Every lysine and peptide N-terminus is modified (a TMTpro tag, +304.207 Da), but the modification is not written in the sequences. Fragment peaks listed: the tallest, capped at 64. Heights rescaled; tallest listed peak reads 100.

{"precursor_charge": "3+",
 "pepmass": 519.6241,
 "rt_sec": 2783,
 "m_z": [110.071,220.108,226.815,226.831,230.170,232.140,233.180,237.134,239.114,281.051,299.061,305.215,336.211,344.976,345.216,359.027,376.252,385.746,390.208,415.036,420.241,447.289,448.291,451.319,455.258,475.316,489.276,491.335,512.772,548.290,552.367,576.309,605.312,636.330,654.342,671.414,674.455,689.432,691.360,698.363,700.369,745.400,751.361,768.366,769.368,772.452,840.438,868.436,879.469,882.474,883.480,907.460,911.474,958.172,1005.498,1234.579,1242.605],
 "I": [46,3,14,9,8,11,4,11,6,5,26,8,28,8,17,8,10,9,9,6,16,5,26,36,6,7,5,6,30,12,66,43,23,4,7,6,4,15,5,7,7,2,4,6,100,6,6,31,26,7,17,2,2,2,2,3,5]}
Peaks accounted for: imm H 110.071, int(VH) 237.134, int(HT) 239.114, intact tag 305.215, y3-H2O^2 336.211, y3^2 345.216, y4-H2O^2 385.746, b1 420.241, y1 451.319, y2 552.367, b3-H2O 636.330, b3 654.342, y3-H2O 671.414, y3 689.432, b4-H2O 751.361, b4 769.368, a5 840.438, b5 868.436, b6 1005.498
Sequences that fit:
- DFSDVHTK	99%
PTMs: only the fixed ones; Cleavages seen: 6 of 7; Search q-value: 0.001; Protein match: Hypothetical metallo hydrolase (Bd2858, Q6MJC3); Location: 258-265; Species: Bdellovibrio bacteriovorus; Observed mass: 1555.850 Da; Residues the ladder does not order: F2-S3

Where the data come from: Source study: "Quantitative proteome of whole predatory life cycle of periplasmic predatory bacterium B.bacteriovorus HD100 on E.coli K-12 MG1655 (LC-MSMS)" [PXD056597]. Species of origin: Bdellovibrio bacteriovorus HD100. Recorded for this sample: strain: HD100 and K-12 MG1655; material: cell pellet; genotype: wild type; medium: Ca/HEPES buffer. Protease: trypsin. MS used: Orbitrap Fusion Lumos.